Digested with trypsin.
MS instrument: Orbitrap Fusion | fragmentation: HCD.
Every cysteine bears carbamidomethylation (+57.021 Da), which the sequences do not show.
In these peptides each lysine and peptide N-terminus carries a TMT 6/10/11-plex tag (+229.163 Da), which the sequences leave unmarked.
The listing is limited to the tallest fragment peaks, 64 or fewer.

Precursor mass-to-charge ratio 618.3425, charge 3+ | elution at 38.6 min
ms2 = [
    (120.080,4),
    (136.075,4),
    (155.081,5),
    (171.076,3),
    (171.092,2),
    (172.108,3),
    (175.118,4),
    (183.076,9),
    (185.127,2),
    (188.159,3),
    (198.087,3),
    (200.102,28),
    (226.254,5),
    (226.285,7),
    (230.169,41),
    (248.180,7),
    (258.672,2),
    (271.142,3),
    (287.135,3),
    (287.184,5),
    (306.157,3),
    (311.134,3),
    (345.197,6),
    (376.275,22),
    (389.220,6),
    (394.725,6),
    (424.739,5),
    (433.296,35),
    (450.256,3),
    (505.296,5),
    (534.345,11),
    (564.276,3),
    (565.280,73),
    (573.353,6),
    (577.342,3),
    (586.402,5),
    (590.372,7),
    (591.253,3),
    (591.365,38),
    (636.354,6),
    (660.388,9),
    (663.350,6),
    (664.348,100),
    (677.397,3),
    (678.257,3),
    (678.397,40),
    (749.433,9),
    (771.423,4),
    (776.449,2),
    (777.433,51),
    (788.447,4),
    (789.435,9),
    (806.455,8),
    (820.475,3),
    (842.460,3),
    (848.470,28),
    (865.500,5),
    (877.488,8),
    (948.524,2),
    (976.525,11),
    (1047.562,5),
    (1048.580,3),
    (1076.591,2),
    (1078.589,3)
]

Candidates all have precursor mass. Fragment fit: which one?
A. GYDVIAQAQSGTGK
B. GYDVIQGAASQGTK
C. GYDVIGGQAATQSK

Choose A, GYDVIAQAQSGTGK.

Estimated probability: 0.99
Peak labels: 664.348 (b4); 565.280 (b3); 777.433 (b5); 230.169 (intact tag); 678.397 (y5); 591.365 (y4); 433.296 (y2); 200.102 (internal AQ); 848.470 (b6); 376.275 (y1); 534.345 (y3); 976.525 (b7); 660.388 (y5-H2O); 749.433 (a5); 789.435 (y6-NH3); 806.455 (y6); 877.488 (y7); 573.353 (y4-H2O); 636.354 (y11-NH3^2); 394.725 (y6-H2O^2); 287.184 (y4-H2O^2); 1047.562 (b8); 136.075 (Y immonium); 788.447 (y6-H2O); 172.108 (internal AQ-CO); 271.142 (internal AQA); 287.135 (internal AQS); 820.475 (a6); 450.256 (b2); 185.127 (internal IA); 258.672 (y3-H2O^2); 1076.591 (y9)